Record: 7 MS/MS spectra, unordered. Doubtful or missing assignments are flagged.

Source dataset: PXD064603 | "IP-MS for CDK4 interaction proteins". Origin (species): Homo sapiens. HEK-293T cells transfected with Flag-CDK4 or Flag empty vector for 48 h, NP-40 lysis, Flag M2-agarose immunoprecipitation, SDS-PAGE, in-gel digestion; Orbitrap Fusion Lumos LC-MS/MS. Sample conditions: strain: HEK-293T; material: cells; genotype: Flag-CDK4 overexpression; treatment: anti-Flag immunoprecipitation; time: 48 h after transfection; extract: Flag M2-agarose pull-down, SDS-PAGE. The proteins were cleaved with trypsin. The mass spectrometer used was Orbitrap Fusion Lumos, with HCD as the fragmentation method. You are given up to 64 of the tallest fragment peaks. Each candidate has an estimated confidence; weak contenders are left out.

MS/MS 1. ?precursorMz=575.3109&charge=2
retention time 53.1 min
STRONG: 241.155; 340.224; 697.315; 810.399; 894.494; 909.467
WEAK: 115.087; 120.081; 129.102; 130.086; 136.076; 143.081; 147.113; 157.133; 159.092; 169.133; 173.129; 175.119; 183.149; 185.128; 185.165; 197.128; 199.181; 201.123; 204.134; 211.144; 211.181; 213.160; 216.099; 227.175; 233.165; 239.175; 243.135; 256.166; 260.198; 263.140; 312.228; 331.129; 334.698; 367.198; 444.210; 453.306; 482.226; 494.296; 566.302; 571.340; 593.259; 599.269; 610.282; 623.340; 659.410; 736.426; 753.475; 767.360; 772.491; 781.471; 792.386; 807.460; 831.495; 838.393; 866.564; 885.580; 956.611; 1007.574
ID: (+27.99)-VLVLSQDYGK (confidence 90%)
Precursor error: -0.4 ppm; Source protein: Spectrin beta chain, non-erythrocytic 1 (SPTBN1, Q01082)
Interpreted peaks: y1 +K 147.113, y2 +G 204.134, y3 +Y 367.198, y4 +D 482.226, y5 +Q 610.282, y6 +S 697.315, y7 +L 810.399, y8 +V 909.467, b2 +(+27.99)-VL 241.155, b3 +V 340.224, b4 +L 453.306, y1-H2O 129.102, y1-NH3 130.086, y5-NH3 593.259, y7-H2O 792.386, a2 213.160, a3 312.228, p-H2O++ 566.302, int. LS-CO 173.129, int. LS 201.123, int. SQ 216.099, int. LSQD 444.210, immonium Y 136.076

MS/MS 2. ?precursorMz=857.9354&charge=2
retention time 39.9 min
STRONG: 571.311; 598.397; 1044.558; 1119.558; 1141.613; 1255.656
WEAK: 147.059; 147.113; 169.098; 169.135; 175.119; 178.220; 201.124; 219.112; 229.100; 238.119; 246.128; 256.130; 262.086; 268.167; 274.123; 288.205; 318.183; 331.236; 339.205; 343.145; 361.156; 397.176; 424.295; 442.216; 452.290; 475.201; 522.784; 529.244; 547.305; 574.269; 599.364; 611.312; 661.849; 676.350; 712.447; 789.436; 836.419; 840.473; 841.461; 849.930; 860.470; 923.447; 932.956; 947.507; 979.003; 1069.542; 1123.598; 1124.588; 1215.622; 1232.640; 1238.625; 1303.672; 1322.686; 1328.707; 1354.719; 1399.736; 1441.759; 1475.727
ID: VC(+71.04)SVNPPSAIEMQLR (confidence 75%)
Interpreted peaks: y1 +R 175.119, y2 +L 288.205, y4 +MQ 547.305, y5 +E 676.350, y6 +I 789.436, y7 +A 860.470, y8 +S 947.507, y9 +P 1044.558, y9++ 522.784, y10 +P 1141.613, y10++ 571.311, y11 +N 1255.656, y12 +V 1354.719, y13 +S 1441.759, b2 +VC(+71.04) 274.123, b3 +S 361.156, b5 +VN 574.269, y10-H2O 1123.598, y10-NH3 1124.588, y11-NH3 1238.625, b3-H2O 343.145, b4-H2O 442.216, a2 246.128, int. PSA-H2O 238.119, int. PSA 256.130, int. C(+71.04)S 262.086, int. C(+71.04)SVN 475.201

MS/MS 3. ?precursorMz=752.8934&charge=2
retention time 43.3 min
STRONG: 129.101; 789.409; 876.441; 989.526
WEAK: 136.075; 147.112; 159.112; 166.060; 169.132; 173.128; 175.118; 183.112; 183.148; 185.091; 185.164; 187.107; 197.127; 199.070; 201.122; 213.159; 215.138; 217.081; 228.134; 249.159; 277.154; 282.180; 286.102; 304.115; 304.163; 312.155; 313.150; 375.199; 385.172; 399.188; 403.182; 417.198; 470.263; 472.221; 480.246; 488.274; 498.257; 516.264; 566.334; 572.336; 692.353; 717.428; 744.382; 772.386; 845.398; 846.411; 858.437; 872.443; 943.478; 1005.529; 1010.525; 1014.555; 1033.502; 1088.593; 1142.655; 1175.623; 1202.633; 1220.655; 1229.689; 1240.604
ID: LSESVLSPPC(+71.04)FVR (confidence 70%)
Interpreted peaks: y1 +R 175.118, y5 692.353, y6 +P 789.409, y7 +S 876.441, y8 +L 989.526, y9 +V 1088.593, y10 +S 1175.623, b2 +LS 201.122, b4 +ES 417.198, b5 +V 516.264, y6-NH3 772.386, y7-H2O 858.437, b2-H2O 183.112, b3-H2O 312.155, b4-H2O 399.188, b5-H2O 498.257, a2 173.128, a5 488.274, p-NH3++ 744.382, int. SV-CO 159.112, int. SP 185.091, int. VL-CO 185.164, int. SV 187.107, int. SE-H2O 199.070, int. VL 213.159, int. SE 217.081, int. SES-H2O 286.102, int. SES 304.115, int. SESV 403.182

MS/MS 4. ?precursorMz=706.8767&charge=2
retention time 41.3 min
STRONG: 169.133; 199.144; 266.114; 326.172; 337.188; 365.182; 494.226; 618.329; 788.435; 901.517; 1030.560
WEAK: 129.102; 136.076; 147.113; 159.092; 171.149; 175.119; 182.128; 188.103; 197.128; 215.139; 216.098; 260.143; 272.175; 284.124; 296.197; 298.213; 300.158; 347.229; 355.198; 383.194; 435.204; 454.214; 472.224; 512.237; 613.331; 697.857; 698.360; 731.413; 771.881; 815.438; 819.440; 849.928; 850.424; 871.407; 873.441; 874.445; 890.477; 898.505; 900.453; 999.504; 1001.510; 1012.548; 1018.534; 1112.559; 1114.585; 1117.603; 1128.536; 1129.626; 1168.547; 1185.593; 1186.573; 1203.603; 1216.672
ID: EGPVEIGLPC(+71.04)SIK (confidence 75%)
Interpreted peaks: y1 +K 147.113, y3 +SI 347.229, y5 +PC(+71.04) 618.329, y6 +L 731.413, y7 +G 788.435, y8 +I 901.517, y9 +E 1030.560, y10 +V 1129.626, b3 +EGP 284.124, b4 +V 383.194, b5 +E 512.237, y1-H2O 129.102, y9-H2O 1012.548, b3-H2O 266.114, b4-H2O 365.182, b5-H2O 494.226, a4 355.198, p-NH3++ 698.360, int. PV-CO 169.133, int. PV 197.128, int. EIG 300.158, int. PVE 326.172, int. LPC(+71.04)S 472.224

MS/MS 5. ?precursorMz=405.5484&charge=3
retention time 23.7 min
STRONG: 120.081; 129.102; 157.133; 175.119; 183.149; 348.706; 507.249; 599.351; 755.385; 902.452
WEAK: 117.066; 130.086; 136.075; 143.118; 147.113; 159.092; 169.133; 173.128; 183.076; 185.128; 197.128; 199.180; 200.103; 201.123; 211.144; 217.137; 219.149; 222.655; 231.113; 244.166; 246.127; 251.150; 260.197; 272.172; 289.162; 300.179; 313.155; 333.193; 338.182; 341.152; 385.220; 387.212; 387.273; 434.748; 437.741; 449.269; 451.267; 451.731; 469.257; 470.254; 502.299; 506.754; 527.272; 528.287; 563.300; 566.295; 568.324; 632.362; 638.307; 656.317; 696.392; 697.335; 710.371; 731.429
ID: LAQFVEH(+57.02)WK (confidence 55%); alternatively LAQFVE(+57.02)HWK (confidence 20%)
Localization is not certain.
Interpreted peaks for the leading candidate: y1 +K 147.113, y2 +W 333.193, y3 +H(+57.02) 527.272, y4 +E 656.317, y5 +V 755.385, y6 +F 902.452, y6++ 451.731, b2 +LA 185.128, y1-H2O 129.102, y1-NH3 130.086, y4-H2O 638.307, y7-H2O++ 506.754, y7-NH3++ 507.249, a2 157.133, immonium F 120.081, immonium W 159.092

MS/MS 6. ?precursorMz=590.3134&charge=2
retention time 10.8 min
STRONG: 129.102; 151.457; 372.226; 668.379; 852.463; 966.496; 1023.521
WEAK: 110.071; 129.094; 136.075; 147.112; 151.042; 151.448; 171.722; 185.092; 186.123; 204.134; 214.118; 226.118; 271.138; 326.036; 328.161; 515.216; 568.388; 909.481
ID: (+57.02)-VGGGPSPAQPAGK (confidence 90%)
Precursor error: +6.7 ppm; Source protein: Angiomotin-like protein 1 (AMOTL1, Q8IY63)
Interpreted peaks: y1 +K 147.112, y2 +G 204.134, y4 +PA 372.226, y7 +PAQ 668.379, y9 +PS 852.463, y10 +G 909.481, y11 +G 966.496, y12 +G 1023.521, b2 +(+57.02)-VG 214.118, b3 +G 271.138, b4 +G 328.161, a1 129.102, a2 186.123, int. PS 185.092, int. QP 226.118

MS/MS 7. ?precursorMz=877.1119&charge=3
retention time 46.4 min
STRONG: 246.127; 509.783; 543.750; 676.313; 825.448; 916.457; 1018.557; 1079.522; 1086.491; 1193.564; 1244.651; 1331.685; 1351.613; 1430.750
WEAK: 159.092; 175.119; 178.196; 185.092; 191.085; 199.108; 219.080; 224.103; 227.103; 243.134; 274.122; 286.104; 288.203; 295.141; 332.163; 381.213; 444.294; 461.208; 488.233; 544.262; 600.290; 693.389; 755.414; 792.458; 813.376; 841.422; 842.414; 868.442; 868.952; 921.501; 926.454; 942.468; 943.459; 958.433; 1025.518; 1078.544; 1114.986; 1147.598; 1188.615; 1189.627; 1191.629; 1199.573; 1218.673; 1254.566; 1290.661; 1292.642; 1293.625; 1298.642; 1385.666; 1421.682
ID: C(+71.04)VDGKGPTEQLVSPEPEVYEILR (confidence 75%)
Interpreted peaks: y1 +R 175.119, y2 +L 288.203, y5 +YEI 693.389, y6 +V 792.458, y7 +E 921.501, y8 +P 1018.557, y8++ 509.783, y9 +E 1147.598, y10 +P 1244.651, y11 +S 1331.685, y12 +V 1430.750, b2 +C(+71.04)V 274.122, b9 958.433, b10 +Q 1086.491, b10++ 543.750, b11 +L 1199.573, b11++ 600.290, b12 +V 1298.642, b13 +S 1385.666, a2 246.127, int. SP 185.092, int. PT 199.108, int. PE 227.103, int. EI 243.134